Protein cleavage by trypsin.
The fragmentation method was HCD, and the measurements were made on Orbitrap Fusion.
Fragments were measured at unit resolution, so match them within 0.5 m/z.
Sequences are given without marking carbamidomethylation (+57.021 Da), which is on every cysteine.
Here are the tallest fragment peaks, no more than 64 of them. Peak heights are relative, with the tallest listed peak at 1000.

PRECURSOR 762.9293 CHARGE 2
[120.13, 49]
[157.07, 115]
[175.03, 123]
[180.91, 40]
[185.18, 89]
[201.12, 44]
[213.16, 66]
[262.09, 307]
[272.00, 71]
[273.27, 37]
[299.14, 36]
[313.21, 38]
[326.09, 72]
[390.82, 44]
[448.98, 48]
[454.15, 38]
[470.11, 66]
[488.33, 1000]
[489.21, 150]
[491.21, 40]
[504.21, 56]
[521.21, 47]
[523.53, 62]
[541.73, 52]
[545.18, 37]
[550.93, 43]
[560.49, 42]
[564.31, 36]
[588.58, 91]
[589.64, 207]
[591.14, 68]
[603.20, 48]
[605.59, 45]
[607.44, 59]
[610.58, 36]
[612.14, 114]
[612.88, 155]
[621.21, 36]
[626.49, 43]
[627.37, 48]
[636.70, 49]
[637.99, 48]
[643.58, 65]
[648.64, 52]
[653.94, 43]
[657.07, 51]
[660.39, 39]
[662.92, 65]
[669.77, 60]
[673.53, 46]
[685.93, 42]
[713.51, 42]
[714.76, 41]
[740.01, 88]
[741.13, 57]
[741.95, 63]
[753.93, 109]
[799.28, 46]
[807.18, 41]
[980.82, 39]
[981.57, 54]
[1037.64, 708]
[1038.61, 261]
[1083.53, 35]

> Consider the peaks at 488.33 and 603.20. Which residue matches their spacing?
The gap amounts to 114.87; the matching residue is aspartate (D) at residue mass 115.03.

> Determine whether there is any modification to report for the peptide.
Negative.

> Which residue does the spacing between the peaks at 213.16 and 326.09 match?
The residue matching the gap of 112.93 is leucine or isoleucine (L/I), residue mass 113.08.

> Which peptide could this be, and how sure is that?
VILVGNLGRDPESR, near certain

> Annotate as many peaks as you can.
y1-H2O 157.07
y1 175.03
a2 185.18
b2 213.16
y2 262.09
b3 326.09
y4-H2O 470.11
y4 488.33
y4 M+1 489.21
y5 603.20
prec-H2O 2+ 753.93
y7-NH3 799.28
b10 1037.64
b10 M+1 1038.61
y10-NH3 1083.53

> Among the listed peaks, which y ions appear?
y1, y2, y4 and y5.

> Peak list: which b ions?
b2, b3 and b10.

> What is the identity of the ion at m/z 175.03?
Ion: y1. m/z: 175.03. Corresponds to the last residue (R), charge 1+.

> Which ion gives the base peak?
That peak, m/z 488.33, is y4: the last 4 residues (PESR), charge 1+.